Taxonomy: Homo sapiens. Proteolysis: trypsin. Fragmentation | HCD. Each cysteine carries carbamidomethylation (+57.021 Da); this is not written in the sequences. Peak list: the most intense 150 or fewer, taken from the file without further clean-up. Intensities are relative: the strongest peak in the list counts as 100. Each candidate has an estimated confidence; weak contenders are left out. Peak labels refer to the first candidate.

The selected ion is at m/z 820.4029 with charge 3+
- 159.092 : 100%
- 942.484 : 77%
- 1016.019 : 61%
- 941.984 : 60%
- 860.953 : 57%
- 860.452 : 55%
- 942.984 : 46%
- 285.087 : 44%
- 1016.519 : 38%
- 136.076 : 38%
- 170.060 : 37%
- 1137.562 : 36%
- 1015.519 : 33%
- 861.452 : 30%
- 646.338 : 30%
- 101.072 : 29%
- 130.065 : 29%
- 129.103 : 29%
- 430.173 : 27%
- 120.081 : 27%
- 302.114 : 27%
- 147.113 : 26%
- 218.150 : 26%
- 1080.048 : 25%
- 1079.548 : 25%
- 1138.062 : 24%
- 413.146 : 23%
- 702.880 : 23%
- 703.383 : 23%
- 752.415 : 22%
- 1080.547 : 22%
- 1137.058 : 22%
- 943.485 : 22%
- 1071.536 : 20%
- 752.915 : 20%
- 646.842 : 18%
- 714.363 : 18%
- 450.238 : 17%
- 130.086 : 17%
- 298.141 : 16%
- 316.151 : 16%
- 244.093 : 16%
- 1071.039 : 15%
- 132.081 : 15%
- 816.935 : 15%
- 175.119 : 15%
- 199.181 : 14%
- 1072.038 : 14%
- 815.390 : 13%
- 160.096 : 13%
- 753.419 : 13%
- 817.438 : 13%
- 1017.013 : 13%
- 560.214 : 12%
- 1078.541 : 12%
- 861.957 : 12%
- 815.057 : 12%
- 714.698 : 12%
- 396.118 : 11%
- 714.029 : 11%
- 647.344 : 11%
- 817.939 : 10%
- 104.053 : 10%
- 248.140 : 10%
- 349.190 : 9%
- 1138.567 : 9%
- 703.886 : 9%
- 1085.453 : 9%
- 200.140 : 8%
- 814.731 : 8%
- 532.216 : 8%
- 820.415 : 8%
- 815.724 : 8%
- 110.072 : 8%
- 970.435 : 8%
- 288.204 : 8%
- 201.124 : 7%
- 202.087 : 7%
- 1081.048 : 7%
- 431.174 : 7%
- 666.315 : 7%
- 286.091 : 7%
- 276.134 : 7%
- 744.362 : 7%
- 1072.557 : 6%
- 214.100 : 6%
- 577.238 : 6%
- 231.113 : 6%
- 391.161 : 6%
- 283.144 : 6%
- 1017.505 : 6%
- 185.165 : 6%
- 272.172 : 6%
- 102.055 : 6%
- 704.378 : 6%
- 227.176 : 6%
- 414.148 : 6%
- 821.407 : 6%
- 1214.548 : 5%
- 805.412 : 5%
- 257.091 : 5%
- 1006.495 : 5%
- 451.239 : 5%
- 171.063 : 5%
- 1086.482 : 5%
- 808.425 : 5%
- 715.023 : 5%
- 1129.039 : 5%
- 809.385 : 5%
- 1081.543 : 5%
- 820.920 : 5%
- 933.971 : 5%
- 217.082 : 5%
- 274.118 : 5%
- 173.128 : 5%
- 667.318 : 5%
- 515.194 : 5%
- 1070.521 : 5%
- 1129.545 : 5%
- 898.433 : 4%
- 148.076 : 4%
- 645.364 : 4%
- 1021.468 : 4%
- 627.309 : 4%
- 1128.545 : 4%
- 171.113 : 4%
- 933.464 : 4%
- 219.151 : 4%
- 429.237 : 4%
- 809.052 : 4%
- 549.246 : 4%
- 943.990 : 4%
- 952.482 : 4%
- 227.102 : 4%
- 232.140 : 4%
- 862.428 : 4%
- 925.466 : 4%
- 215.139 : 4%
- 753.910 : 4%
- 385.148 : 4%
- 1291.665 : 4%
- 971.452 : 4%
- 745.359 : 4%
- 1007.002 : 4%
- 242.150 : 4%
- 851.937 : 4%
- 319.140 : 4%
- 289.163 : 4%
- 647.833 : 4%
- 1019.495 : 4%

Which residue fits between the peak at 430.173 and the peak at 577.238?
With a residue mass of 147.068, phenylalanine (F) matches the gap of 147.065.

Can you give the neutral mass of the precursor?
Result 2458.187 Da; calc: (m/z − 1.00728) × 3.

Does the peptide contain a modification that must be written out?
The answer is no.

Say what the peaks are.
[(147.113, "y1 +K"), (218.150, "y2 +A"), (349.190, "y3 +M"), (450.238, "y4 +T"), (666.315, "y6 +SE"), (1078.541, "y10"), (1291.665, "y12 +GR"), (646.338, "y12++"), (702.880, "y13++ +L"), (752.415, "y14++ +V"), (816.935, "y15++ +E"), (860.452, "y16++ +S"), (941.984, "y17++ +Y"), (1015.519, "y18++ +F"), (1079.548, "y19++ +Q"), (1137.058, "y20++ +D"), (302.114, "b2 +WD"), (430.173, "b3 +Q"), (577.238, "b4 +F"), (129.103, "y1-H2O"), (130.086, "y1-NH3"), (200.140, "y2-H2O"), (201.124, "y2-NH3"), (862.428, "y8-H2O"), (808.425, "y15-NH3++"), (933.464, "y17-NH3++"), (1071.039, "y19-NH3++"), (1128.545, "y20-NH3++"), (413.146, "b3-NH3"), (560.214, "b4-NH3"), (274.118, "a2"), (549.246, "a4"), (814.731, "precursor-NH3+++"), (171.113, "int(LG)"), (215.139, "int(TL)"), (217.082, "int(SE)"), (244.093, "int(DQ)"), (248.140, "int(QF-CO)"), (276.134, "int(QF)"), (298.141, "int(SEV-H2O)"), (316.151, "int(SEV)"), (391.161, "int(DQF)"), (429.237, "int(SEVL)"), (101.072, "imm(Q)"), (102.055, "imm(E)"), (104.053, "imm(M)"), (120.081, "imm(F)"), (136.076, "imm(Y)"), (159.092, "imm(W)"), (160.096, "imm(W) isotope"), (219.151, "y2 isotope"), (414.148, "b3-NH3 isotope"), (431.174, "b3 isotope"), (451.239, "y4 isotope"), (646.842, "y12++ isotope"), (647.344, "y12++ 2nd isotope"), (667.318, "y6 isotope"), (703.383, "y13++ isotope"), (703.886, "y13++ 2nd isotope"), (752.915, "y14++ isotope"), (753.419, "y14++ 2nd isotope"), (817.438, "y15++ isotope"), (817.939, "y15++ 2nd isotope"), (860.953, "y16++ isotope"), (861.452, "y16++ 2nd isotope"), (861.957, "y16++ 3rd isotope"), (933.971, "y17-NH3++ isotope"), (942.484, "y17++ isotope"), (942.984, "y17++ 2nd isotope"), (943.485, "y17++ 3rd isotope"), (1016.019, "y18++ isotope"), (1016.519, "y18++ 2nd isotope"), (1017.013, "y18++ 3rd isotope"), (1071.536, "y19-NH3++ isotope"), (1072.038, "y19-NH3++ 2nd isotope"), (1080.048, "y19++ isotope"), (1080.547, "y19++ 2nd isotope"), (1081.048, "y19++ 3rd isotope"), (1129.039, "y20-NH3++ isotope"), (1129.545, "y20-NH3++ 2nd isotope"), (1137.562, "y20++ isotope"), (1138.062, "y20++ 2nd isotope"), (1138.567, "y20++ 3rd isotope")]

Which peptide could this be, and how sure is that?
WDQFYSEVLGRPTTLSETMAK
Conf.: 99%

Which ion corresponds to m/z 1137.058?
Peak m/z 1137.058 -> y20++: the last 20 residues (DQFYSEVLGRPTTLSETMAK), charge 2+.

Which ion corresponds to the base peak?
The m/z 159.092 peak is imm(W), meaning the immonium ion of tryptophan.